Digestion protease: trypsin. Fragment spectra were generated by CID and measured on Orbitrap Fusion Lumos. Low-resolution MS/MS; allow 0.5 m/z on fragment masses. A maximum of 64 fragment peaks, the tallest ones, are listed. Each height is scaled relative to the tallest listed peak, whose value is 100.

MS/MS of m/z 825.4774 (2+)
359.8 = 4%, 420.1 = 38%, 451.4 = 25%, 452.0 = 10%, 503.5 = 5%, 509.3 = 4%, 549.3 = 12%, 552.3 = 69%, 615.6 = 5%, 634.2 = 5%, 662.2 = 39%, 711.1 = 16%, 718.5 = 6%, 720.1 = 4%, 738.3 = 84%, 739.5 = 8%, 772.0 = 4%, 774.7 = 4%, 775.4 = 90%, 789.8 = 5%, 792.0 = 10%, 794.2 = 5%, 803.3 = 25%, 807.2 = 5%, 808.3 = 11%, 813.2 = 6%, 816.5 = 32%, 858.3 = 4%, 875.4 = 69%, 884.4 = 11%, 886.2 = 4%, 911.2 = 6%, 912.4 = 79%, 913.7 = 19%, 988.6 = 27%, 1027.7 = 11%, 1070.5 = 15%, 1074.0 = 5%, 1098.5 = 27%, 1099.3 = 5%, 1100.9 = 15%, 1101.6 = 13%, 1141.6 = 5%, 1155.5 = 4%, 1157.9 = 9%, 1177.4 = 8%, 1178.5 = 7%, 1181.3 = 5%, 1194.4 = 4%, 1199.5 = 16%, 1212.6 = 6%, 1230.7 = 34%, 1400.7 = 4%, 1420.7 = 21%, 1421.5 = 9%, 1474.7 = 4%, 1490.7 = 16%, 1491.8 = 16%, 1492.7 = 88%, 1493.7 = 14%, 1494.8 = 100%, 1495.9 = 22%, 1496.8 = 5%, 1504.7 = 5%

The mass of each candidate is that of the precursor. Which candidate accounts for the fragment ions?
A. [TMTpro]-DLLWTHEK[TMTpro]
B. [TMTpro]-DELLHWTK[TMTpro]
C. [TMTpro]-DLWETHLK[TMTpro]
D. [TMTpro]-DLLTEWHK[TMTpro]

Option B. Number of matched b and y ions: 6 for A, 15 for B, 5 for C and 7 for D.

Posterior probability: 99%
Fragment matches:
| m/z | ion |
|---|---|
| 775.4 | b4 |
| 738.3 | y3 |
| 912.4 | b5 |
| 875.4 | y4 |
| 552.3 | y2 |
| 662.2 | b3 |
| 420.1 | b1 |
| 1230.7 | y7 |
| 816.5 | parent-18^2 |
| 1098.5 | b6 |
| 988.6 | y5 |
| 451.4 | y1 |
| 1199.5 | b7 |
| 1070.5 | a6 |
| 1101.6 | y6 |
| 549.3 | b2 |
| 884.4 | a5 |
| 739.5 | y3 isotope |
| 1212.6 | y7-18 |
| 634.2 | a3 |
| 858.3 | y4-17 |